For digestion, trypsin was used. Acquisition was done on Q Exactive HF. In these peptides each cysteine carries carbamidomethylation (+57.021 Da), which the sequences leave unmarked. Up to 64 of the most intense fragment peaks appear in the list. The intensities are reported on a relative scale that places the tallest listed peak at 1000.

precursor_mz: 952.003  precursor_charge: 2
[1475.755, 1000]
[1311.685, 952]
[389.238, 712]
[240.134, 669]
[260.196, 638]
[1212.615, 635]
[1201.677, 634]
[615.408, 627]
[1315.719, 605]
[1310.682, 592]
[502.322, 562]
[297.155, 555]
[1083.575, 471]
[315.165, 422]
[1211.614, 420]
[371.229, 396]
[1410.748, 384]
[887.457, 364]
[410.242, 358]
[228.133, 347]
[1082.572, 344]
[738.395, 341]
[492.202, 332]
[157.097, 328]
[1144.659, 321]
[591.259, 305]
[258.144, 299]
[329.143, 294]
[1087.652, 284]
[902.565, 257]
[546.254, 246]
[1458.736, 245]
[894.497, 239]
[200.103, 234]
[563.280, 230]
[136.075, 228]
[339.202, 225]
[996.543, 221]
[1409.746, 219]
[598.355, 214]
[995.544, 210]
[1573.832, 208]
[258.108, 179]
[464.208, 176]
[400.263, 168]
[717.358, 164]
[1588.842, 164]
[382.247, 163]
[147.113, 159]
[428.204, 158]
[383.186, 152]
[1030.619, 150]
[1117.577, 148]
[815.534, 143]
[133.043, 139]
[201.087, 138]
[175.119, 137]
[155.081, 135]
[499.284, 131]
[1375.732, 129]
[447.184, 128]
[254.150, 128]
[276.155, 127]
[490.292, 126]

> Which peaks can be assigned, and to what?
Imm-C(cam) = 133.043, b2 = 157.097, b3 = 228.133, int EK-H2O = 240.134, int EK = 258.144, y2 = 260.196, b4-H2O = 297.155, b4 = 315.165, y3-H2O = 371.229, y3 = 389.238, b5-H2O = 410.242, y4 = 502.322, y5 = 615.408, y7 = 815.534, y8 = 902.565, y10 = 1030.619, y11 = 1087.652, y12 = 1144.659, y13 = 1201.677, y14 = 1315.719, y15-NH3 = 1458.736, y15 = 1475.755, y16 = 1588.842

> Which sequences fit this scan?
GVASICNGGGGASSILIEKL
Match probability: 99%